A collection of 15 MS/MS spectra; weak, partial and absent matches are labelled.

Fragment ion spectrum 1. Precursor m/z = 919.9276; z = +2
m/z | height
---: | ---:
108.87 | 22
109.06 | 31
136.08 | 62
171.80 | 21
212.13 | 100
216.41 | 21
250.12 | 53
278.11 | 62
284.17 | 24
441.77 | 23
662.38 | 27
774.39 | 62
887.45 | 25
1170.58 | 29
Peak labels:
immonium Y 136.08
a2 250.12
b2 278.11
y2 284.17
y6 774.39
y10-17 1170.58
Ranked matches:
- NYDQMNSVISFQQHK | tentative

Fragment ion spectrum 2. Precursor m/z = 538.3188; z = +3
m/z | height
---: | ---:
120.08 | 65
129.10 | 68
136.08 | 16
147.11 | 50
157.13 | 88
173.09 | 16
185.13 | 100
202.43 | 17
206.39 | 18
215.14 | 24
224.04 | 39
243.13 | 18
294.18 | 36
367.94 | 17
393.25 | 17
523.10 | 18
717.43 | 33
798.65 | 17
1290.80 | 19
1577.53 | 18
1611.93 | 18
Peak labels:
immonium F 120.08
y1-18 129.10
y1 147.11
a2 157.13
b2 185.13
internal-LE-28 215.14
internal-LE 243.13
y2 294.18
y3 393.25
y6 717.43
Ranked matches:
- IALELGGKNPNIVFK | fairly confident
Formula: C75H125N19O20
Bonds covered: 5 of 14
Order not fixed by the main ion series: I1-A2, L3-N9, P10-I12

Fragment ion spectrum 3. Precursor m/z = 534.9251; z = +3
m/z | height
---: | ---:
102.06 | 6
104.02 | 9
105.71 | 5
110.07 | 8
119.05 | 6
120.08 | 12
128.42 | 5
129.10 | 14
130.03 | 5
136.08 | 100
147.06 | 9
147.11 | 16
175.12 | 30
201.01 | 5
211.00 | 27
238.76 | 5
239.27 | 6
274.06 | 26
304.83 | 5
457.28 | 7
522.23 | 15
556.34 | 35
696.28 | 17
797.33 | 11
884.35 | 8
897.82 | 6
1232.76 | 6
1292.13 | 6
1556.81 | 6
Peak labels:
immonium Y 136.08
y1 175.12
b5 457.28
y4 522.23
b6 556.34
y5 696.28
y6 797.33
y7 884.35
Ranked matches:
- KGGTLVYSTC[+71.0371]TMDR | fairly confident

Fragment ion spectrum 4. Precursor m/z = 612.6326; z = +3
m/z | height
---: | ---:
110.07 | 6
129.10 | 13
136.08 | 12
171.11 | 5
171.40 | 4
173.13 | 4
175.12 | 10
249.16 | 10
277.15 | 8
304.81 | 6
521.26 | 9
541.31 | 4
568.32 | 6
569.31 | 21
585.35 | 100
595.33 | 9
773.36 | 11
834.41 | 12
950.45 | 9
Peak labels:
immonium H 110.07
y1-18 129.10
immonium Y 136.08
a2 249.16
b2 277.15
y5 521.26
b6 773.36
y10 950.45
Ranked matches:
- LYHMDLIGGDTVSTADK | fairly confident
Formula: C79H126N20O28S
Bonds covered: 4 of 16
Order not fixed by the main ion series: L1-Y2, H3-L6, G8-V12, S13-K17

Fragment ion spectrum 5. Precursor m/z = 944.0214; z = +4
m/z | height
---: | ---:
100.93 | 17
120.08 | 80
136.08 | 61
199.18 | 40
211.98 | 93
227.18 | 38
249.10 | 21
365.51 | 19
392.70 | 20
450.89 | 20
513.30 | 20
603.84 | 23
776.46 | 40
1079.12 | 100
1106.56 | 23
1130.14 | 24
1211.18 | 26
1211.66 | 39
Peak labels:
immonium F 120.08
immonium Y 136.08
internal-LL-28 199.18
internal-LL 227.18
b2-18 249.10
y12-18^2 603.84
b7 776.46
y20^2 1079.12
y22^2 1211.18
Ranked matches:
- EHGLLLIVDNTFYTPVLQRPLELGADIVIHSATK | tentative

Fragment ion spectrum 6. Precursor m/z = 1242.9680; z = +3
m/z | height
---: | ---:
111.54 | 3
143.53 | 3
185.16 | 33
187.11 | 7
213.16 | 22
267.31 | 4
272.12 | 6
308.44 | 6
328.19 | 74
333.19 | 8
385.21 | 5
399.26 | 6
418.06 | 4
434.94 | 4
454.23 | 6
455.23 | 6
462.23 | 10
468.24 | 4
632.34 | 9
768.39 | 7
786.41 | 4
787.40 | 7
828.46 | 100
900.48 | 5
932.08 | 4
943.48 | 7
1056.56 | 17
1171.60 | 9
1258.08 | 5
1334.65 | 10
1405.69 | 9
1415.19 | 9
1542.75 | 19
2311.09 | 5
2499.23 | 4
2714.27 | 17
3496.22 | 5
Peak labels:
a2 185.16
internal-SV 187.11
b2 213.16
internal-DVG 272.12
b3 328.19
y3 333.19
internal-IDVG 385.21
y4 462.23
y6 632.34
b9-18 768.39
b9 786.41
y8 828.46
y9 943.48
y10 1056.56
y11 1171.60
y12 1334.65
y13 1405.69
y14 1542.75
Ranked matches:
- VIDVGTGSGILSIAAAMLEAESVHAYDLDPVAVESAR | fairly confident
Formula: C162H264N42O56S
Bonds covered: 13 of 36
Order not fixed by the main ion series: V1-I2, V4-G9, I10-V23, P30-V31, A32-V33, S35-R37

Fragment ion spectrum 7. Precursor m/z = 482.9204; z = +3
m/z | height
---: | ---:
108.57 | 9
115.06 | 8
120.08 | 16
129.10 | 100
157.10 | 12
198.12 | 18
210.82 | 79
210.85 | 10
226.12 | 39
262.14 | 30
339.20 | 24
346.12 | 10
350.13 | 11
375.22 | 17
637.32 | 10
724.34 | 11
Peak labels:
immonium F 120.08
a2 129.10
b2 157.10
internal-PQ-28 198.12
internal-PQ 226.12
y2 262.14
internal-PQI 339.20
internal-SFD 350.13
y3 375.22
y5 637.32
y6 724.34
Ranked matches:
- GVPQIEVSFDIDK | fairly confident
Formula: C65H103N15O22
Bonds covered: 5 of 12
Order not fixed by the main ion series: G1-V2, P3-V7, F9-D10, D12-K13

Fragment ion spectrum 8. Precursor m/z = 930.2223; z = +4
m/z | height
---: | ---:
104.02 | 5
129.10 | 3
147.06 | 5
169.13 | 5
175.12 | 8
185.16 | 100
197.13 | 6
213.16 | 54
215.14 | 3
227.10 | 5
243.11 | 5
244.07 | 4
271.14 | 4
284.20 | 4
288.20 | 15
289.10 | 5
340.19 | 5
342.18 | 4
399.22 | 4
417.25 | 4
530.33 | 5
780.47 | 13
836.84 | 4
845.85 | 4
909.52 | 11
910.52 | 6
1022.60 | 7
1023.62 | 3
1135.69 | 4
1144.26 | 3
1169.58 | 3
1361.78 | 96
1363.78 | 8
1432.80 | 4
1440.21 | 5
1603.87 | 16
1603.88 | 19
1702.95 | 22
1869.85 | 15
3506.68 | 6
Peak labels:
a1 147.06
y1 175.12
b2 289.10
y16 1869.85
Ranked matches:
- C[+71.0371]NPVLLEPIMKVEVVIPEEYMGDIMGDITSRR | tentative

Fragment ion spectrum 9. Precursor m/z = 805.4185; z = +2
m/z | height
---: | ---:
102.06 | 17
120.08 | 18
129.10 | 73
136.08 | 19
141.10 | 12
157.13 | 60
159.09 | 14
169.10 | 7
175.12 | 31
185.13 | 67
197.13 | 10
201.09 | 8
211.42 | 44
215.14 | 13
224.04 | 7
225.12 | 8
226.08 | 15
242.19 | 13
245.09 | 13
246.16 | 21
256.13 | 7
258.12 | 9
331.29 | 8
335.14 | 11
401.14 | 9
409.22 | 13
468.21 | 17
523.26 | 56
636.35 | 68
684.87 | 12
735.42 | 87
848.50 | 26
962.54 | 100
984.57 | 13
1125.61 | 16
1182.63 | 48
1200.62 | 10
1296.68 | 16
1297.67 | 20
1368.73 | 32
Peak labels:
immonium E 102.06
immonium Y 136.08
a2 157.13
y1 175.12
b2 185.13
internal-AE 201.09
y2 246.16
internal-NGY 335.14
y3 409.22
b5-17 468.21
y4 523.26
y5 636.35
y6 735.42
y7 848.50
y8 962.54
y9 1125.61
y10 1182.63
y11 1296.68
Ranked matches:
- LAENGYNIVINYAR | confident
Formula: C72H112N20O22
Bonds covered: 12 of 13
Order not fixed by the main ion series: L1-A2

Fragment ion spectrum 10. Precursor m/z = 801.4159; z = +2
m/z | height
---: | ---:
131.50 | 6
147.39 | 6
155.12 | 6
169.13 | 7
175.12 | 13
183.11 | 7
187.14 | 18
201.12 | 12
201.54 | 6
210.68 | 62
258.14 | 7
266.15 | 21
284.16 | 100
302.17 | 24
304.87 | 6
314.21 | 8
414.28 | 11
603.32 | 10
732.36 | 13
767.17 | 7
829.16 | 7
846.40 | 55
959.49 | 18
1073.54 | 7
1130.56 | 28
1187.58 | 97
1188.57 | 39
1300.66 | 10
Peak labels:
y1 175.12
b2-18 183.11
b2 201.12
b3-18 284.16
b3 302.17
y6 603.32
y7 732.36
y8 846.40
y9 959.49
y10 1073.54
y11 1130.56
y12 1187.58
y13 1300.66
Ranked matches:
- ISTIGGNINENSGGLR | confident
Formula: C65H112N22O25
Bonds covered: 10 of 15
Order not fixed by the main ion series: I1-S2, N11-L15

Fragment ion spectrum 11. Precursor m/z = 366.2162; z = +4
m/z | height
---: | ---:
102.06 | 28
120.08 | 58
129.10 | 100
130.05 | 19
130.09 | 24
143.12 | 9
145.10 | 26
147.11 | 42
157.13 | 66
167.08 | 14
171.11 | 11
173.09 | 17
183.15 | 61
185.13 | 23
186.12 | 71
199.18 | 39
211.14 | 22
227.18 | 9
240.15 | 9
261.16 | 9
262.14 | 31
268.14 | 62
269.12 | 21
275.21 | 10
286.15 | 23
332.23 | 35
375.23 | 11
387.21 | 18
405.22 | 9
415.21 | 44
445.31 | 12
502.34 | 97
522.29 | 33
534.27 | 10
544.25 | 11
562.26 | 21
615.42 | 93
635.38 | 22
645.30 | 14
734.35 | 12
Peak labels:
a1 102.06
immonium F 120.08
y1-18 129.10
y1-17 130.09
internal-LG-28 143.12
internal-TA-28 145.10
y1 147.11
internal-AI-28 157.13
internal-LG 171.11
internal-TA 173.09
internal-AI 185.13
internal-GK 186.12
internal-IL-28 199.18
internal-IL 227.18
b2-18 268.14
b2-17 269.12
y2 275.21
b2 286.15
y3 332.23
a3 405.22
b3-18 415.21
y4 445.31
y5 502.34
a4 534.27
b4-18 544.25
b4 562.26
y6 615.42
b5-18 645.30
b6 734.35
Ranked matches:
- ERFETAILGLGKK | confident
Formula: C66H112N18O19
Bonds covered: 9 of 12
Order not fixed by the main ion series: E1-R2, F3-E4, T5-A6

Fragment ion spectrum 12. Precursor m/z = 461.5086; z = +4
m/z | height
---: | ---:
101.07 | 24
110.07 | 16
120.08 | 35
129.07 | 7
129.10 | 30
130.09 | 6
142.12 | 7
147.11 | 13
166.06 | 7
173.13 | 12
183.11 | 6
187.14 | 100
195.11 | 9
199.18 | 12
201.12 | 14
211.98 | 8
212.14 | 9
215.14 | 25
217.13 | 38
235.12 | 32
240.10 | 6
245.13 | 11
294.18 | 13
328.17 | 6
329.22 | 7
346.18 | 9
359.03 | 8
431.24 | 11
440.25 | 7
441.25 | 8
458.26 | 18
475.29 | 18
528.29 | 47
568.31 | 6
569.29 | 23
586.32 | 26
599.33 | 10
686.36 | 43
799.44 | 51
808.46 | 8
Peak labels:
immonium Q 101.07
immonium H 110.07
immonium F 120.08
y1-18 129.10
y1-17 130.09
y1 147.11
internal-TV-28 173.13
internal-TV-18 183.11
internal-TI-28 187.14
internal-TV 201.12
b2-18 212.14
internal-TI 215.14
internal-PF-28 217.13
internal-PH 235.12
internal-PF 245.13
y2 294.18
internal-PFT-18 328.17
b3 329.22
internal-PFT 346.18
y3 431.24
b4-18 440.25
b4 458.26
y4 528.29
b5-18 568.31
b5-17 569.29
b5 586.32
y5 599.33
y6 686.36
y7 799.44
Ranked matches:
- KTVEQPFTILSAPHFK | confident
Formula: C87H135N21O23
Bonds covered: 10 of 15
Order not fixed by the main ion series: K1-V3, P6-I9

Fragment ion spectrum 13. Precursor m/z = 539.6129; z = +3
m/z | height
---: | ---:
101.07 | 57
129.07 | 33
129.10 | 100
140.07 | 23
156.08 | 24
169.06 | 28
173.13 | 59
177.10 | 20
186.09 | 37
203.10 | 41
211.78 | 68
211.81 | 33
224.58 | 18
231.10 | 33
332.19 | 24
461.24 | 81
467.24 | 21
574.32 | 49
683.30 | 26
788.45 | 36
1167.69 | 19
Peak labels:
immonium Q 101.07
y1-18 129.10
y3 332.19
y4 461.24
b4-18 467.24
y5 574.32
b6-18 683.30
y7 788.45
Ranked matches:
- EARQESQTLIENAK | fairly confident
Formula: C66H113N21O26
Bonds covered: 4 of 13
Order not fixed by the main ion series: E1-Q7, T8-L9, N12-K14

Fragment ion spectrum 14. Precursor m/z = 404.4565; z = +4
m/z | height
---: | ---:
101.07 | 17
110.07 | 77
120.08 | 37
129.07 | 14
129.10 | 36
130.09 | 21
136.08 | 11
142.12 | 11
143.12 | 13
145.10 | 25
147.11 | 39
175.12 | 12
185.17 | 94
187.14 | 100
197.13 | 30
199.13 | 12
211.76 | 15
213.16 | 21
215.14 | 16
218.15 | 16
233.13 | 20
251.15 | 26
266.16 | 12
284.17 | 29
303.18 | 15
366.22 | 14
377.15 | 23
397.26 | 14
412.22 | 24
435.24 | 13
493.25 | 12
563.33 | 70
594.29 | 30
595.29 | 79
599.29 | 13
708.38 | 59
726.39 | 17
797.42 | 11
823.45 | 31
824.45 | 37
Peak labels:
a2 101.07
immonium H 110.07
b2 129.07
y1-18 129.10
y1-17 130.09
y1 147.11
y3^2 199.13
y2-18 266.16
y2 284.17
y3 397.26
b5 493.25
y7 797.42
Ranked matches:
- AGLHNPPMDDAVIHK | fairly confident
Formula: C70H111N21O21S
Bonds covered: 6 of 14
Order not fixed by the main ion series: A1-G2, L3-N5, P6-M8, D9-V12

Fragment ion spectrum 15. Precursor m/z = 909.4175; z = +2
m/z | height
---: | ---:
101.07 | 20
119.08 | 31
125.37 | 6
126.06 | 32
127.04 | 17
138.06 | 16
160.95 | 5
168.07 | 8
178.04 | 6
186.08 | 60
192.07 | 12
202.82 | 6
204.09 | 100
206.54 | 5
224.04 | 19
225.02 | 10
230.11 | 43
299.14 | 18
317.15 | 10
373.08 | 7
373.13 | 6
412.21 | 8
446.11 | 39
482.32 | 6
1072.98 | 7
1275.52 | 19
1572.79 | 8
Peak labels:
immonium Q 101.07
b2 230.11
b3-18 299.14
b3 317.15
b4-18 412.21
y10 1275.52
Ranked matches:
- TQSLIDC[+71.0371]IEMTDSYK | tentative

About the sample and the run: The biological source of the sample is Bacillus subtilis subsp. subtilis str. 168. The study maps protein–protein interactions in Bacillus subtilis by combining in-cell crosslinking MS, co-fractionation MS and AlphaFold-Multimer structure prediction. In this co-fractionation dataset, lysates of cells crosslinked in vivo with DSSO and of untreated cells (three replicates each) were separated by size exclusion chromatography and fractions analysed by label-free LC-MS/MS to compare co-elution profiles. Peptides were generated by digestion with trypsin. Instrument for these spectra: Q Exactive.